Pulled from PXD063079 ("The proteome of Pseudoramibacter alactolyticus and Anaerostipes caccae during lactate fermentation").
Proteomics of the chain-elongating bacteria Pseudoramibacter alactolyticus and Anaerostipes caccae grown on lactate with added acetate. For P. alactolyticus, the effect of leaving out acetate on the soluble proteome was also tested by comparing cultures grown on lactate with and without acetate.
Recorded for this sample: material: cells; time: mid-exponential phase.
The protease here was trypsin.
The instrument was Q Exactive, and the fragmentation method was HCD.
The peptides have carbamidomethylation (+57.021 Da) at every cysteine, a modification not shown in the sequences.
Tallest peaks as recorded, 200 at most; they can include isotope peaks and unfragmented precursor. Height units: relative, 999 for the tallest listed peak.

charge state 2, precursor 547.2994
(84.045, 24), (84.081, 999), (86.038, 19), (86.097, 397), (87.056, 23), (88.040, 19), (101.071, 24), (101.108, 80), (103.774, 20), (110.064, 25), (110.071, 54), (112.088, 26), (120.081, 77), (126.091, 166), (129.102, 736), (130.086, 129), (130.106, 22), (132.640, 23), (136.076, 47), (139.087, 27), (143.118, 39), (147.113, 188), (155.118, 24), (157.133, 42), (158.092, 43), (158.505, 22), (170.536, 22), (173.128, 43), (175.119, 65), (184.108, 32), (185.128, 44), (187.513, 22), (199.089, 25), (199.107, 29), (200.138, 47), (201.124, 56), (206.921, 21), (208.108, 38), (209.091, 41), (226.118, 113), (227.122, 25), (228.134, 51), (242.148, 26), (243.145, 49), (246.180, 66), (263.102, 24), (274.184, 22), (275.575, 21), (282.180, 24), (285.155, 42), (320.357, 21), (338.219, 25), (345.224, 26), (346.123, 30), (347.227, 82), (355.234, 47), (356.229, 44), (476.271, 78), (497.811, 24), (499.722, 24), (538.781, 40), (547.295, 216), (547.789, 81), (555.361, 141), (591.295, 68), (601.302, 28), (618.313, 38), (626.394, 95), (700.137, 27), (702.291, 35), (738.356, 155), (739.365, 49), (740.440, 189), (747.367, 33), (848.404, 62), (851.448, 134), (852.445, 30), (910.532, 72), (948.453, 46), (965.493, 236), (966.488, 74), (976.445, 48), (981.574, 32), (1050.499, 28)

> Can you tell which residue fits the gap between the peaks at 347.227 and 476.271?
Between the peaks lies a gap of 129.044, matching glutamate (E), for which the residue mass is 129.043.

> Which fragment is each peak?
* 147.113 = y1 +K
* 246.180 = y2 +V
* 347.227 = y3 +T
* 476.271 = y4 +E
* 591.295 = y5 +D
* 738.356 = y6 +F
* 851.448 = y7 +I
* 965.493 = y8 +N
* 243.145 = b2 +KN
* 356.229 = b3 +I
* 618.313 = b5 +FD
* 747.367 = b6 +E
* 848.404 = b7 +T
* 129.102 = y1-H2O
* 130.086 = y1-NH3
* 948.453 = y8-NH3
* 226.118 = b2-NH3
* 338.219 = b3-H2O
* 601.302 = b5-NH3
* 101.108 = a1
* 538.781 = p-NH3^2+
* 547.295 = p^2+
* 346.123 = internal DET
* 84.045 = imm(E-H2O)
* 84.081 = imm(K-NH3)
* 86.097 = imm(L/I)
* 87.056 = imm(N)
* 88.040 = imm(D)
* 120.081 = imm(F)
* 130.106 = y1-H2O 13C
* 227.122 = b2-NH3 13C
* 739.365 = y6 13C
* 852.445 = y7 13C
* 966.488 = y8 13C

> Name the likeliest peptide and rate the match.
KNIFDETVK (high, 99%)

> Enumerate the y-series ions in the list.
y1, y2, y3, y4, y5, y6, y7 and y8.